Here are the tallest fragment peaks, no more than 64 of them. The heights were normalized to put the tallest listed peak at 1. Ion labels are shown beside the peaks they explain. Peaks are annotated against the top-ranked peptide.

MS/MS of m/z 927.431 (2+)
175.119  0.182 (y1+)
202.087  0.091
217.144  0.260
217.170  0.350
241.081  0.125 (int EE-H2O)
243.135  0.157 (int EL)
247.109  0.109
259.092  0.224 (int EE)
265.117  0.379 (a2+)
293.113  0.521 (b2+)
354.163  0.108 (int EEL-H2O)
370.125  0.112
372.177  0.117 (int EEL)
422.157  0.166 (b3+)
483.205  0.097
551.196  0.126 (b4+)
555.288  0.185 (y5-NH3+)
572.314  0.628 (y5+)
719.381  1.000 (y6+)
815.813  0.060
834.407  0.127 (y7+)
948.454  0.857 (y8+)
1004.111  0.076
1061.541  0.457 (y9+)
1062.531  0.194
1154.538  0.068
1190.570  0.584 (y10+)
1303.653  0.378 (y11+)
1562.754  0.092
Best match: YEEELEINDFPQTAR (99%)
Mods: none; Chemical formula: C81H120N20O30; Matched intensity: 81%; Bonds covered: 10 of 14; Observed mass: 1852.847 Da

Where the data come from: The material is from Homo sapiens. Sample conditions: material: cells; extract: streptavidin pull-down of biotinylated proteins. Proteolysis: trypsin. Data were collected on Q Exactive HF. Peaks come from MaxQuant's processed lists, in which most multiply charged fragments are given as 1+.